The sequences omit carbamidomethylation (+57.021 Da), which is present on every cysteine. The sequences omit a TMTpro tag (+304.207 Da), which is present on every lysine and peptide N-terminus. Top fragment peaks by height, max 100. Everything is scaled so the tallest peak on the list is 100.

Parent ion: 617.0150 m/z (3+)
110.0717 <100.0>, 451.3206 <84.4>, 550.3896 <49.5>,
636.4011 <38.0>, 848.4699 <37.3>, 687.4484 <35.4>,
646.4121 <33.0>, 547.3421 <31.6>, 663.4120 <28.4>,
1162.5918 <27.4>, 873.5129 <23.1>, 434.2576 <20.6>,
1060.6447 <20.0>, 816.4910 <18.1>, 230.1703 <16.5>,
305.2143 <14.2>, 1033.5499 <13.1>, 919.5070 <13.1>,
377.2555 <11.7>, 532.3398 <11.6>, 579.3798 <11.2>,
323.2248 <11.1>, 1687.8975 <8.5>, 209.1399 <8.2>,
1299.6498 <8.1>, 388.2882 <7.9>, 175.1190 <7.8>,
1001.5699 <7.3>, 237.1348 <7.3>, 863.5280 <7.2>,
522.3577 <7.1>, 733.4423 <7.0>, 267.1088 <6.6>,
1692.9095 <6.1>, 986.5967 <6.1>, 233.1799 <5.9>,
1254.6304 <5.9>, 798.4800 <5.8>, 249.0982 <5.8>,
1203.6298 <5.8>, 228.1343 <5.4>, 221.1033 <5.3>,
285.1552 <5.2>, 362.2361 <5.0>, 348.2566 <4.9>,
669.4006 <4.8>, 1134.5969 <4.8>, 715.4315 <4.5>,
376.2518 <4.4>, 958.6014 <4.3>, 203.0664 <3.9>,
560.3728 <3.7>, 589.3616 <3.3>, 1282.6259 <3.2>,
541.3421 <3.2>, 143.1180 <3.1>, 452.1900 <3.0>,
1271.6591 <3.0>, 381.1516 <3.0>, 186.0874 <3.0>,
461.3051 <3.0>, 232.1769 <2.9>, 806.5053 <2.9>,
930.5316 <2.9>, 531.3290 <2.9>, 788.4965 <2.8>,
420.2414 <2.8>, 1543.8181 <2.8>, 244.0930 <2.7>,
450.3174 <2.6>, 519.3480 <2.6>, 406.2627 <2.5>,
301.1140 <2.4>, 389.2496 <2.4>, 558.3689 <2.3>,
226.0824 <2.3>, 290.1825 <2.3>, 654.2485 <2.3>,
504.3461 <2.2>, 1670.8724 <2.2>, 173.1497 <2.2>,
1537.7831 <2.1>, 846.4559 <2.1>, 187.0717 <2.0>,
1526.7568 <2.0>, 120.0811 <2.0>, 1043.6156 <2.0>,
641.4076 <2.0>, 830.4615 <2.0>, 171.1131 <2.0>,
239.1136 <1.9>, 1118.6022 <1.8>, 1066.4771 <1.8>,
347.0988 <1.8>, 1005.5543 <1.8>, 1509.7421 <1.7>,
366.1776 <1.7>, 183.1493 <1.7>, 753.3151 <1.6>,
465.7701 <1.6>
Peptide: ELVSDANQ(deam)HVK
Estimated confidence: 99%
Lower-ranked matches: none close
Mods: deamidation on Q8
Chemical formula: C68[13C]14H135N17[15N]4O26
Intensity explained: 62%
Backbone bonds with an ion: 10 of 10
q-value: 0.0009
Precursor neutral mass: 1848.023 Da
Interpreted peaks:
451.3206 y1
550.3896 y2
687.4484 y3
816.4910 y4
930.5316 y5
465.7701 y5^2
1001.5699 y6
1203.6298 y8
434.2576 b1
547.3421 b2
646.4121 b3
733.4423 b4
848.4699 b5
919.5070 b6
1033.5499 b7
1162.5918 b8
1299.6498 b9
798.4800 y4-H2O
715.4315 b4-H2O
830.4615 b5-H2O
1282.6259 b9-NH3
406.2627 a1
519.3480 a2
1005.5543 a7
1134.5969 a8
1271.6591 a9
186.0874 internal AN
187.0717 internal DA
203.0664 internal SD
209.1399 internal HV-CO
237.1348 internal HV
239.1136 internal Q(deam)H-CO
244.0930 internal NQ(deam)
267.1088 internal Q(deam)H
301.1140 internal DAN
366.1776 internal Q(deam)HV
381.1516 internal NQ(deam)H
452.1900 internal ANQ(deam)H
110.0717 imm H
305.2143 tag ion

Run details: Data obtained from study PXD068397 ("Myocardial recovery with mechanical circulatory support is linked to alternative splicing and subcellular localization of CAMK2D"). Sample organism: Homo sapiens. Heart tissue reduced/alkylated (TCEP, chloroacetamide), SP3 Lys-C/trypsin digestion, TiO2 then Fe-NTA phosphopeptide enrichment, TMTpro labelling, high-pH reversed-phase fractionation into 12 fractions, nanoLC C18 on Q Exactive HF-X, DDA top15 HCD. The protease used was trypsin. The mass spectrometer was Q Exactive HF-X. Fragment m/z values are singly charged equivalents where a charge could be assigned, and as recorded otherwise.